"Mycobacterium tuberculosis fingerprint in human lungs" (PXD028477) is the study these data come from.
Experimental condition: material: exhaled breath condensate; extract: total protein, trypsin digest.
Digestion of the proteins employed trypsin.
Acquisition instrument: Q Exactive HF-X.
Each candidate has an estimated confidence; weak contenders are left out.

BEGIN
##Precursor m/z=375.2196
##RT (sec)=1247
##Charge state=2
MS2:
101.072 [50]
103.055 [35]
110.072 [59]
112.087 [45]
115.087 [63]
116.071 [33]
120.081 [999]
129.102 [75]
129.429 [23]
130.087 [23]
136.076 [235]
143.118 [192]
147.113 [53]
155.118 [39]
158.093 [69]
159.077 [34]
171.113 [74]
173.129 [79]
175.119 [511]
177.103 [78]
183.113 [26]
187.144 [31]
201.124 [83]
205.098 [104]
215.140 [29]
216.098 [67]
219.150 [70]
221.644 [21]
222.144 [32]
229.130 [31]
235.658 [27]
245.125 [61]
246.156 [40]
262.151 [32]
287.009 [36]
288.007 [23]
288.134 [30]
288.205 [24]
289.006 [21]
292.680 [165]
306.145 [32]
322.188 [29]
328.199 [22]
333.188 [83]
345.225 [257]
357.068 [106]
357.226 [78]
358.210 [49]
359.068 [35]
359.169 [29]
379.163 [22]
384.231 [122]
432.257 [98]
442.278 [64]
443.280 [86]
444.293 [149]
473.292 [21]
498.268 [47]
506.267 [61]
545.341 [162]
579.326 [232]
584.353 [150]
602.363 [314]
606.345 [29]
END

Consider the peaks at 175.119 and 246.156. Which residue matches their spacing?
Here the gap is 71.037, a match for alanine (A) with its residue mass of 71.037.

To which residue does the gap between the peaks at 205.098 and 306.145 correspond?
They sit 101.047 apart, and that matches threonine (T) (residue mass 101.048).

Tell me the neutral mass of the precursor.
With 1.00728 as the proton mass, (m/z − 1.00728) × 2 = 748.425 Da.

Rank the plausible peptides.
FGTVVAR
Posterior probability: 99%

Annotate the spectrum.
175.119 (y1+), 246.156 (y2+), 345.225 (y3+), 444.293 (y4+), 545.341 (y5+), 602.363 (y6+), 205.098 (b2+), 306.145 (b3+), 158.093 (y1-NH3+), 229.130 (y2-NH3+), 328.199 (y3-NH3+), 584.353 (y6-H2O+), 292.680 (y6-H2O++), 288.134 (b3-H2O+), 177.103 (a2+), 143.118 (int(VA-CO)), 159.077 (int(GT)), 171.113 (int(VA)), 173.129 (int(TV-CO)), 183.113 (int(TV-H2O)), 201.124 (int(TV)), 112.087 (imm(R-NH3)), 120.081 (imm(F))

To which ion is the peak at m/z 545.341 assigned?
The ion y5+ gives the peak at m/z 545.341; it corresponds to the last 5 residues (TVVAR), charge 1+.

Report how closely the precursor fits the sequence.
The deviation from the calculated m/z of 375.2189 is +2.0 ppm.